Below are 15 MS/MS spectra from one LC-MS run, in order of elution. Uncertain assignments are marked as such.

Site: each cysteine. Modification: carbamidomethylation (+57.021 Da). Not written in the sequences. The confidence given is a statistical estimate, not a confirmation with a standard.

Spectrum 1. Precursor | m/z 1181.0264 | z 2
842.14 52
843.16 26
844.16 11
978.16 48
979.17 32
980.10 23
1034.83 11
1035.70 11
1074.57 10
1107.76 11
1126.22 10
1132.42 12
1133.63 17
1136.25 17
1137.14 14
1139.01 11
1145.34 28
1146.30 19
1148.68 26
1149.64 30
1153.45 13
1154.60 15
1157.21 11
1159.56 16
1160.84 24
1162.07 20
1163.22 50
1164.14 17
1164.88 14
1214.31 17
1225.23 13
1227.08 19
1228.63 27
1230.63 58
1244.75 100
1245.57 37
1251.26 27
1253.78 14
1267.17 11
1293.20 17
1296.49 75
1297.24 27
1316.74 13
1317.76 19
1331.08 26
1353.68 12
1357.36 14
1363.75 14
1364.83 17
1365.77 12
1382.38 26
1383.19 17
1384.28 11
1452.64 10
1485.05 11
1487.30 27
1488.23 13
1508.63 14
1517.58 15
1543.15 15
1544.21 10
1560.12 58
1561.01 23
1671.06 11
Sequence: unknown

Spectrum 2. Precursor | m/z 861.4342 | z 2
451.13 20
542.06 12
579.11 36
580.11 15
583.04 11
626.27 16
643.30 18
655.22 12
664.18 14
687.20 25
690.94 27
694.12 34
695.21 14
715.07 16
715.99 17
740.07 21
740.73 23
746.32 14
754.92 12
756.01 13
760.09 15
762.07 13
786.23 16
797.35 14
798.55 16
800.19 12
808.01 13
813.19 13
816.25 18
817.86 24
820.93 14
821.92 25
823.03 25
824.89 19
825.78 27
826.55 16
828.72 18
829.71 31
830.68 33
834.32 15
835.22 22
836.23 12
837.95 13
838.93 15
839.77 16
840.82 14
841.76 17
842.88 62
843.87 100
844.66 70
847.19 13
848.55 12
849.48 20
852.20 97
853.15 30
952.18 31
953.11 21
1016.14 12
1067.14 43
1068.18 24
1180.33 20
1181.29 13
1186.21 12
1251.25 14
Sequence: ELVEAIDEEN(deam)KYIR (prob. 98%)
Monoisotopic mass: 1720.8519 Da | Order not shown by the fragments: E1-E4, Y12-R14
Explained peaks:
852.20,precursor-H2O++
1067.14,y8
579.11,y4
694.12,y5
952.18,y7
823.03,y6
1068.18,y8 M+1
953.11,y7 M+1
451.13,y3
1180.33,y9
626.27,y10++
580.11,y4 M+1
695.21,y5 M+1
1251.25,y10
1181.29,y9 M+1
542.06,b5
655.22,b6

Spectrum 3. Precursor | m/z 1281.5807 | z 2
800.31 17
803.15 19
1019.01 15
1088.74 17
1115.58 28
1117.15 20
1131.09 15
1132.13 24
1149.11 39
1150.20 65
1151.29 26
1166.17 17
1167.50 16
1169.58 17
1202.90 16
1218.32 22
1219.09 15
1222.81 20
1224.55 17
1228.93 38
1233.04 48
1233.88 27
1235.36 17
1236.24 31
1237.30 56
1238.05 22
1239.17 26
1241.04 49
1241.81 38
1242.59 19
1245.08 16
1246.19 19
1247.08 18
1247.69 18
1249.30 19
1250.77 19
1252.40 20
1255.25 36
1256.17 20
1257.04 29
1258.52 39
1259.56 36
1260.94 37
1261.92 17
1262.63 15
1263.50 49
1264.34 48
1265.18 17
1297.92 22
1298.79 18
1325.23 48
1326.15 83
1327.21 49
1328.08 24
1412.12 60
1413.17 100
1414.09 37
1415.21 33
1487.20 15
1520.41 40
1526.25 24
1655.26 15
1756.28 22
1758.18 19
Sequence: EVYEGEVTELSPEETESATGGYGK at M+1 (prob. 45%); else something unlisted (prob. 55%)
Explained peaks:
1412.12,y14
1325.23,y13
1149.11,b10
1236.24,b11
1218.32,b11-H2O
1131.09,b10-H2O

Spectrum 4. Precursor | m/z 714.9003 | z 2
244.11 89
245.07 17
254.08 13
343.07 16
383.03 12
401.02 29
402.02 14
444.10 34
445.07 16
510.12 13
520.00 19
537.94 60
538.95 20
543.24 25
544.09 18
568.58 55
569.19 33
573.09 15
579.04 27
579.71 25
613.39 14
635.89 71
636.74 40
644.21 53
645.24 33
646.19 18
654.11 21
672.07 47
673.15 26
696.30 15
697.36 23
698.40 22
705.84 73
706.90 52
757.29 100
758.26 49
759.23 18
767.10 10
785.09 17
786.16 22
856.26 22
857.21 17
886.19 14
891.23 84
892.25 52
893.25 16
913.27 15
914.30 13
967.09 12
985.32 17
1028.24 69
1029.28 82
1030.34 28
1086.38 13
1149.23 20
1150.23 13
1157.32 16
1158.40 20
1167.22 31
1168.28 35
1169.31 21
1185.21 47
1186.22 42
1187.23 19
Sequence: ASLEN(deam)GVLTVTVPK (prob. 95%)
Monoisotopic mass: 1427.7872 Da | Order not shown by the fragments: A1-S2, V12-K14
Explained peaks:
757.29,y7
244.11,y2 or a3
705.84,precursor-H2O++
635.89,y12++
1028.24,y10
644.21,y6
758.26,y7 M+1
672.07,b7
444.10,y4
401.02,b4
673.15,b7 M+1
543.24,y5
856.26,y8
654.11,b7-H2O
785.09,b8
985.32,b10
343.07,y3
1157.32,y11
913.27,y9
573.09,b6
886.19,b9
1086.38,b11
254.08,b3-H2O
383.03,b4-H2O
767.10,b8-H2O

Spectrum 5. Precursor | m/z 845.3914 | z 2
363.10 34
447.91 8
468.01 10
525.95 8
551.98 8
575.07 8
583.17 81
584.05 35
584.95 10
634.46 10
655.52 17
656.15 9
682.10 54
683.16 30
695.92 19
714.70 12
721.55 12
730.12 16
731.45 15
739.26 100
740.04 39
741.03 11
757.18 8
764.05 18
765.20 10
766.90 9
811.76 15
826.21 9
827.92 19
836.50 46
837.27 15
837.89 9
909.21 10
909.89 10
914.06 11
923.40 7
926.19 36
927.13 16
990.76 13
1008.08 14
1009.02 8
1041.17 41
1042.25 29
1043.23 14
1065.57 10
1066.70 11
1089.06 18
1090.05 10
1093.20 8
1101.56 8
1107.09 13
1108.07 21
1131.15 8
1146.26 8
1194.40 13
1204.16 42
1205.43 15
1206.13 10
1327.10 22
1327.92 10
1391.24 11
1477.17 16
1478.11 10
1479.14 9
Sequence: LVSWYDN(deam)EVGYSTR (prob. 98%)
Monoisotopic mass: 1688.7682 Da | Order not shown by the fragments: L1-V2, S3-W4, N7-E8, S12-R14
Explained peaks:
739.26,y12++
583.17,y5
682.10,y6
836.50,precursor-H2O++
1204.16,y10
1041.17,y9
926.19,y8
584.05,y5 M+1
363.10,y3
683.16,y6 M+1
1042.25,y9 M+1
764.05,b6
1477.17,y12
927.13,y8 M+1
1008.08,b8
1107.09,b9
1478.11,y12 M+1
909.21,y8-NH3
765.20,b6 M+1
468.01,b4-H2O
525.95,y4
1009.02,b8 M+1
1146.26,b10-H2O

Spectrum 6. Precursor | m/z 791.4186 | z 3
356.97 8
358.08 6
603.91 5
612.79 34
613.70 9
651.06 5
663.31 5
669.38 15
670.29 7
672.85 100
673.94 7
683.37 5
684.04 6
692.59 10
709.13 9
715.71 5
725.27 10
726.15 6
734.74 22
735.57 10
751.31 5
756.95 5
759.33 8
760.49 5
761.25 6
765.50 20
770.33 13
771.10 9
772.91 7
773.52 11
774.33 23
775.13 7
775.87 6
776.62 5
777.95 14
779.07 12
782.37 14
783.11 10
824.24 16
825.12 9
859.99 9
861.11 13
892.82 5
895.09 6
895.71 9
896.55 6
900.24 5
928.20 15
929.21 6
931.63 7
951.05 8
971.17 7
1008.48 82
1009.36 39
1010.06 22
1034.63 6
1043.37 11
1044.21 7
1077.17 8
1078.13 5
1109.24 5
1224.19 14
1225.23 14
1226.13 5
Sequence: LGWPEAAPYDAIHVGAAAPQIPK (prob. 40%); else something unlisted (prob. 60%)
Explained peaks:
672.85,y20+++
1008.48,b20++ or y20++
734.74,y21+++
725.27,b7
895.71,y18++
859.99,y17++
356.97,b3 or y3
726.15,b7 M+1
775.87,y15++

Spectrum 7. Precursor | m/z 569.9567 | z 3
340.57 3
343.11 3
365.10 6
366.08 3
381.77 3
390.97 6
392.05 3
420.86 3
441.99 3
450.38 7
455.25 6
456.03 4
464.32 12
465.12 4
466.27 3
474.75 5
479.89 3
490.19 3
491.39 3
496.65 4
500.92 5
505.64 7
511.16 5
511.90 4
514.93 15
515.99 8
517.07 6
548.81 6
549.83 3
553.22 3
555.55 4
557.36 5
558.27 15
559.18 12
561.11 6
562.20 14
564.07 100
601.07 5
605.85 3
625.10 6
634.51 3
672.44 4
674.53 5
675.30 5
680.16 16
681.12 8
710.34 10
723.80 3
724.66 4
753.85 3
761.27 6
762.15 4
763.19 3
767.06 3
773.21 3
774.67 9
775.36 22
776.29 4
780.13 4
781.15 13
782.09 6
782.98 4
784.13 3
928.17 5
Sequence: SAGLHGWAFTLSDFAK (prob. 35%); else something unlisted (prob. 65%)
Explained peaks:
564.07,precursor-H2O+++
775.36,y14++
680.16,y6
514.93,b10++
562.20,b11-H2O++
781.15,y7 or b15++
464.32,b9++
681.12,y6 M+1
365.10,y3
780.13,b8

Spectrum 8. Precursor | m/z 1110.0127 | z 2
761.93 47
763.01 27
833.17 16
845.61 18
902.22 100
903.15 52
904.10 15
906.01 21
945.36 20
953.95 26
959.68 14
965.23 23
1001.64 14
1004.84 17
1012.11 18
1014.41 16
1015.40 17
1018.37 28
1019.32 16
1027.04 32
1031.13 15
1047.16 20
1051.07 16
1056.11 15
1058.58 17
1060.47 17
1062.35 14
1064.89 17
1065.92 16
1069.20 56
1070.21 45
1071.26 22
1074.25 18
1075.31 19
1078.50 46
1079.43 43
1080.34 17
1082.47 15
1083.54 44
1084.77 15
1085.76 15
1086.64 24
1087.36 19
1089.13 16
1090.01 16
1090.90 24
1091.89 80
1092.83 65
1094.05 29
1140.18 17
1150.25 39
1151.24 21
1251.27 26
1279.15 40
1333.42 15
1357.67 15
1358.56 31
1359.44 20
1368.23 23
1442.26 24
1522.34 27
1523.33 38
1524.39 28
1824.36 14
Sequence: HTGPGLLSMANAGPDTNGSQFF (prob. 55%); else something unlisted (prob. 45%)
Explained peaks:
1069.20,y10
1070.21,y10 M+1
1150.25,b12
965.23,b10
1151.24,b12 M+1
1012.11,y9
1140.18,y11
1062.35,b11-NH3

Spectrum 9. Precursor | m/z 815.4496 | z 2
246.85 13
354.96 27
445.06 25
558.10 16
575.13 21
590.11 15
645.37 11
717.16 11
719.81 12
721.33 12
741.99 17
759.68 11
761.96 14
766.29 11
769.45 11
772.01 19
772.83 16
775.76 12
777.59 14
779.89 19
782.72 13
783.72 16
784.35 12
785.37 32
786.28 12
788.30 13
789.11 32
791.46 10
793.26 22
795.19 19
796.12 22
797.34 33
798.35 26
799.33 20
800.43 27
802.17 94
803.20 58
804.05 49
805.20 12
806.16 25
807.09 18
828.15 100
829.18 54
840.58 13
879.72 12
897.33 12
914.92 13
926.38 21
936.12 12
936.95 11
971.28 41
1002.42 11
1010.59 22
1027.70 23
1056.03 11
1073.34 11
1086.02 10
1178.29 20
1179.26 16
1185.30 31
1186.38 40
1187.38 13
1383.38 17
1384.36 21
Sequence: KLVESTGIPFLPTPM (prob. 35%); else something unlisted (prob. 65%)
Explained peaks:
828.15,b8
802.17,y7
803.20,y7 M+1
829.18,b8 M+1
1185.30,b11
806.16,precursor-H2O++
445.06,y4
1383.38,b13
558.10,y5
246.85,y2
897.33,y8-H2O or a9
1073.34,y10

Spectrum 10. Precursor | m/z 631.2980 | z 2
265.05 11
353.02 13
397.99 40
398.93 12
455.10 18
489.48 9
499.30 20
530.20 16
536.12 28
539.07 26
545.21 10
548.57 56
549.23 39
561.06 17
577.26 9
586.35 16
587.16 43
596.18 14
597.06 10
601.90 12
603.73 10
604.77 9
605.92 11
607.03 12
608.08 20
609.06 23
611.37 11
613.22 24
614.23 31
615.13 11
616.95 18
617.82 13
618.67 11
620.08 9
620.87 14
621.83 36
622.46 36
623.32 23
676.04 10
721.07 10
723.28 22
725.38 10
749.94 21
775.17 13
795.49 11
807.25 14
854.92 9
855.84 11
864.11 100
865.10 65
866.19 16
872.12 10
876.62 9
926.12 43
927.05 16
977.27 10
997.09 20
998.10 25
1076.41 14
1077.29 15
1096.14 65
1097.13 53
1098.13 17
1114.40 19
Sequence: SFYGPGGPYAVF (prob. 99%)
Monoisotopic mass: 1260.5815 Da | Order not shown by the fragments: S1-Y3, P5-G6, P8-Y9
Explained peaks:
864.11,y9
865.10,y9 M+1
1096.14,b11
1097.13,b11 M+1
926.12,b9
397.99,b3
622.46,precursor-H2O++
609.06,b6
997.09,b10
455.10,b4
927.05,b9 M+1
807.25,y8
596.18,y5
398.93,b3 M+1
265.05,y2

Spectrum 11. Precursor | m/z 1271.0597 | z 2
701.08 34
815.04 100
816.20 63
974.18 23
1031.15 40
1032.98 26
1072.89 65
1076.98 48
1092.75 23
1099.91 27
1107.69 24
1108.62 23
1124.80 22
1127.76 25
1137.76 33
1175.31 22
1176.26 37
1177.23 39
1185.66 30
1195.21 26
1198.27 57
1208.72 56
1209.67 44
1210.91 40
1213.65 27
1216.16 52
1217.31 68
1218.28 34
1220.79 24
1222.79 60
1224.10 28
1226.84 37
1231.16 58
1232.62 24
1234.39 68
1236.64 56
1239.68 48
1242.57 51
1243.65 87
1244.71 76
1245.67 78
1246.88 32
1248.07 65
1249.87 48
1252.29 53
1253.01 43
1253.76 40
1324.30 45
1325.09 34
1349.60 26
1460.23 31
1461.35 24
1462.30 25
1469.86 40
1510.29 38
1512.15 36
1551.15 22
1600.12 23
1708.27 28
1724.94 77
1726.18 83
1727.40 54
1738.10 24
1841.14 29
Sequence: no reliable match

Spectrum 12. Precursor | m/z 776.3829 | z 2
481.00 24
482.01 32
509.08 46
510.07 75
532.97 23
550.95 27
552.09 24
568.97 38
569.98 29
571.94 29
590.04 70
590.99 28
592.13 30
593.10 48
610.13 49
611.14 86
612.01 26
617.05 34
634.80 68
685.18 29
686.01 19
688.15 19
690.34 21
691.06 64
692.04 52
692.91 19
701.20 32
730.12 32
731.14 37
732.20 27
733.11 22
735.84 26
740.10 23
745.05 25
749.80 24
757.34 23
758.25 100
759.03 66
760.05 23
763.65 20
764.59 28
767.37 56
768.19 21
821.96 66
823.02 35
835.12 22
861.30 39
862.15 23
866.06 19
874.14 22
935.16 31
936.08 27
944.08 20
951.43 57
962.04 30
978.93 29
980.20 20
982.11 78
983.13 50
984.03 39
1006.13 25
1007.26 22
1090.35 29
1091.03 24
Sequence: unidentified

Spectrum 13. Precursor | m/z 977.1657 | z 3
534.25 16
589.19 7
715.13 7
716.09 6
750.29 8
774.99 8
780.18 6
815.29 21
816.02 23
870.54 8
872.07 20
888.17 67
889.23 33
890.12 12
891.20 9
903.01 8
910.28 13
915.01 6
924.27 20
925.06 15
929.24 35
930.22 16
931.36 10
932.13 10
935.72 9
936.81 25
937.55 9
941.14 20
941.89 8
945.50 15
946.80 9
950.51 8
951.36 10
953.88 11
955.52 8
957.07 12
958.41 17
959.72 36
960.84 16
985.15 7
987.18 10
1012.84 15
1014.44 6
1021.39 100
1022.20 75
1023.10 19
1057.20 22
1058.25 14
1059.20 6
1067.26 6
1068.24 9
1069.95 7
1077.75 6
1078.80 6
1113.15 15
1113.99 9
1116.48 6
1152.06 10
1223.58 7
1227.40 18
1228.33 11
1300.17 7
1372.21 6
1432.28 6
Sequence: AFADALDAIPMALAEN(deam)SGLQPIETLSAAK (prob. 60%); else AFADALDAIPMALAENSGLQ(deam)PIETLSAAK (prob. 20%); else something unlisted (prob. 20%)
Explained peaks for the leading candidate:
1021.39,y20++
888.17,b9
929.24,y9
889.23,b9 M+1
936.81,b19++
1057.20,y10
815.29,y16++ or y8-NH3
872.07,y17++
1227.40,y12 or y24++
930.22,y9 M+1
1058.25,y10 M+1
774.99,b8
589.19,b6
985.15,b10
715.13,y14++
1116.48,b11
1077.75,y21++

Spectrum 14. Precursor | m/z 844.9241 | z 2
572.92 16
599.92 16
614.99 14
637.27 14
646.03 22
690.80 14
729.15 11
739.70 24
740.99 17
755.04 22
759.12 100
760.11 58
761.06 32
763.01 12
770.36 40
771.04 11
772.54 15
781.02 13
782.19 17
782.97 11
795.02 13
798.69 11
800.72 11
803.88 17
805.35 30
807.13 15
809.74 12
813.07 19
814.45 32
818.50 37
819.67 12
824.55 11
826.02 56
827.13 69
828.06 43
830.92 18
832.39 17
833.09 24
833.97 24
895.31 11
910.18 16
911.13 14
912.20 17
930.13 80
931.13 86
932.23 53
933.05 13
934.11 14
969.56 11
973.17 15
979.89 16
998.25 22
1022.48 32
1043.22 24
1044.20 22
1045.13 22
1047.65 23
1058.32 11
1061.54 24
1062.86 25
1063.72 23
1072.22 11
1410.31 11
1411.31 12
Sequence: no confident match

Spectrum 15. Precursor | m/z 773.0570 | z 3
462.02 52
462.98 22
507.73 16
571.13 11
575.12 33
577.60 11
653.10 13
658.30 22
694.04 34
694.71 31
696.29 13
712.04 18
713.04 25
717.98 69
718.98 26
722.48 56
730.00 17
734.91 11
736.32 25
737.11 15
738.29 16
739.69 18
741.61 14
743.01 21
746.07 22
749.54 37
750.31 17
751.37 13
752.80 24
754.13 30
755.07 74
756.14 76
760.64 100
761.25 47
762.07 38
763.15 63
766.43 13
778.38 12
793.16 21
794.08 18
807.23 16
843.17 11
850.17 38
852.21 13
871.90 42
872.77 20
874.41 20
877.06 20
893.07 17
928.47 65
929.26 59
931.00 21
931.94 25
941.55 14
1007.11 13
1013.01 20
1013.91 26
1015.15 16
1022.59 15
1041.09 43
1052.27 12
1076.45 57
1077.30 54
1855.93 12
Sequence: FQGGSPYIYPLYGLGELPQAF (prob. 90%)
Monoisotopic mass: 2316.1467 Da | Order not shown by the fragments: F1-I8, Y9-Y12, P18-Q19
Explained peaks:
928.47,b17++
1076.45,b20++
722.48,b13++
462.02,y4
761.25,y7
1041.09,b19++
871.90,b16++
850.17,b8
694.04,b12++
575.12,y5
462.98,y4 M+1
874.41,y8
807.23,b15++
1855.93,b17

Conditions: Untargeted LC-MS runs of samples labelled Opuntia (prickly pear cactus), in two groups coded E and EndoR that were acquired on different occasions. Digestion enzyme: trypsin. Spectra were acquired by CID fragmentation. Fragment masses are of low resolution, good to about 0.5 m/z.